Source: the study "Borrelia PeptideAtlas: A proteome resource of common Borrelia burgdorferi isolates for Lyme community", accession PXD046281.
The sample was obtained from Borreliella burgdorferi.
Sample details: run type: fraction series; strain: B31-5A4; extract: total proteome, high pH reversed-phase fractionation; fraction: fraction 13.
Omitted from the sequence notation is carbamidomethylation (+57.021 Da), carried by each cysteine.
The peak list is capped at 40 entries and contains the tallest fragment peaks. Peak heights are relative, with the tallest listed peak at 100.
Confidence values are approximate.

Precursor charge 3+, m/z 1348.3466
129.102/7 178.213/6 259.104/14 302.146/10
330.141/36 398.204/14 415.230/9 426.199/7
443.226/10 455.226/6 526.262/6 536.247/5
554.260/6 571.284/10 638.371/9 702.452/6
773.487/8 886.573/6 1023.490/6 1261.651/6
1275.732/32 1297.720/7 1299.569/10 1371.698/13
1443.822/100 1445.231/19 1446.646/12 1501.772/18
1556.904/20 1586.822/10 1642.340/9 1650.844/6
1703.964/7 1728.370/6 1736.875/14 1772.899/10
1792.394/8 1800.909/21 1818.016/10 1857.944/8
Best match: GSNALGAGDQGIIFGYACDETKNFLPAPYELANSILKK
Posterior probability: 99%
Mass error: +0.8 ppm | Matched intensity: 83% | Neutral mass: 4042.018 Da | Residues whose order the peaks leave open: G1-N3, G6-A7, G8-D9, G11-I12, G15-Y16, A17-K22, P26-A27, P28-E30, N33-K38
Marked peaks:
ion	m/z
y6	702.452
y7	773.487
y8	886.573
y11	1275.732
y11++	638.371
y13	1443.822
y14	1556.904
y15	1703.964
y16	1818.016
y22++	1261.651
y24++	1371.698
y25++	1445.231
y26++	1501.772
y28++	1586.822
y29++	1650.844
y31++	1736.875
y33++	1800.909
b3	259.104
b4	330.141
b5	443.226
b7	571.284
y1-H2O	129.102
y29-NH3++	1642.340
y33-NH3++	1792.394
b5-NH3	426.199
b7-NH3	554.260
b12-H2O	1023.490
a4	302.146
a5	415.230